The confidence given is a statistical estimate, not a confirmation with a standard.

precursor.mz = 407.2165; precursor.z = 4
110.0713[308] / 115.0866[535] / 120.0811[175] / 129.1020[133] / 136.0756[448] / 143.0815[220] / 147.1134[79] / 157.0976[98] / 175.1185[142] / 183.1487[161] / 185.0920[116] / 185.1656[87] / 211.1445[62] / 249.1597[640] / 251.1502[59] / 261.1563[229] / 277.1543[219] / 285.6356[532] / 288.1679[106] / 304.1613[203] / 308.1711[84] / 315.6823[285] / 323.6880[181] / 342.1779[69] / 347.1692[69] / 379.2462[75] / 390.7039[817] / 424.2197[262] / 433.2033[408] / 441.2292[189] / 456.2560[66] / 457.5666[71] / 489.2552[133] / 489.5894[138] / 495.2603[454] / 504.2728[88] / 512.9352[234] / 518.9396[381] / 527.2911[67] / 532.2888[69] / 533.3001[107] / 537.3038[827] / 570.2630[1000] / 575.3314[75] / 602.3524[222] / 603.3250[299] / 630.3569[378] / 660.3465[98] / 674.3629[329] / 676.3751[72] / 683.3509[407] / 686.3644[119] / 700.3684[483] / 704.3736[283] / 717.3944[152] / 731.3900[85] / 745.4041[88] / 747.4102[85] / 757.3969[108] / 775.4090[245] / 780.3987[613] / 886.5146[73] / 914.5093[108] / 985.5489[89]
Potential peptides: {"AAIRDFATPLHEER": 0.99}
Mass error: +2.9 ppm; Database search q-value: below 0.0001; Source protein: Cytochrome c oxidase subunit III (Celly_1884, F0RCL0)
Assigned peaks:
imm(H)	110.0713
a2	115.0866
imm(F)	120.0811
b2	143.0815
y1	175.1185
internal-PL-CO	183.1487
internal-PL	211.1445
internal-LH	251.1502
y4^2+	285.6356
y2	304.1613
y5^2+	342.1779
y6^2+	390.7039
y3	433.2033
y7^2+	441.2292
internal-AIRD	456.2560
y11^3+	457.5666
y12^3+	495.2603
y13^3+	518.9396
b5	527.2911
internal-IRDF	532.2888
y4	570.2630
b6	674.3629
y5	683.3509
b7	745.4041
y6	780.3987

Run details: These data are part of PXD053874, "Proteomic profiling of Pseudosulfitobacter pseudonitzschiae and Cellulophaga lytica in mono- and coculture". The study's record names Cellulophaga lytica and Pseudosulfitobacter pseudonitzschiae. The sample: material: cells from agar colonies; medium: RMAR agar (1.2% agar). Proteins were digested with trypsin. Fragmentation by HCD; spectra measured on Orbitrap Exploris 480.